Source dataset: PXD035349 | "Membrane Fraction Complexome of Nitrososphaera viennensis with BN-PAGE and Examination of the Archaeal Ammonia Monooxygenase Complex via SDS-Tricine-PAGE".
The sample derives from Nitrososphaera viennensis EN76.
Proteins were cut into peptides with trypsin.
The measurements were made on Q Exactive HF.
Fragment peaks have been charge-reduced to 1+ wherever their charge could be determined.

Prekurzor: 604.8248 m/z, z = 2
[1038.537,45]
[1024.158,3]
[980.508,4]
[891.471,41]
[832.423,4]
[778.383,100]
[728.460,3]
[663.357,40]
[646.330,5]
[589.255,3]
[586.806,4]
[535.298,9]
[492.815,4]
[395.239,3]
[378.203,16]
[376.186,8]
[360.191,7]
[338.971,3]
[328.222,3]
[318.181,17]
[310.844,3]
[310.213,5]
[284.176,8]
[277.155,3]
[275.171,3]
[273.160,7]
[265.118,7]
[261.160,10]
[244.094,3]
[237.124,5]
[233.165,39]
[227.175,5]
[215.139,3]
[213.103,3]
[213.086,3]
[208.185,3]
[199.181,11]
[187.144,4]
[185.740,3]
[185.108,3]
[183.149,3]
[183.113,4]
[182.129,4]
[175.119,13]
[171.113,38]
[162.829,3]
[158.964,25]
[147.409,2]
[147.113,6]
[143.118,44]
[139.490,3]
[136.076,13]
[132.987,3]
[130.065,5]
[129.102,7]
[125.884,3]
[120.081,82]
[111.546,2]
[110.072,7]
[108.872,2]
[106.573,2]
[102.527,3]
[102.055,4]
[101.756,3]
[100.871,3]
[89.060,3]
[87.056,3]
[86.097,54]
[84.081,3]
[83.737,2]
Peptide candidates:
#1 AVFIDQFNVR, 99%
Chemical formula: C56H85N15O15 | Error: +0.1 ppm | Share of listed intensity explained: 69% | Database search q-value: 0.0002 | Source protein: Peptide chain release factor subunit 1 (prf, A0A060HNE3) | Residues: 216-225 | Taxon: Nitrososphaera viennensis | Observed mass: 1207.635 Da | Residues the ladder does not order: A1-V2, F7-V9
Interpreted peaks: L/I immonium 86.097, N immonium 87.056, F immonium 120.081, a(2) 143.118, b(2) 171.113, y(1) 175.119, int FI-CO 233.165, int DQ 244.094, int FI 261.160, b(3) 318.181, int FID 376.186, y(4) 535.298, y(5)-NH3 646.330, y(5) 663.357, y(6) 778.383, y(7) 891.471, y(8) 1038.537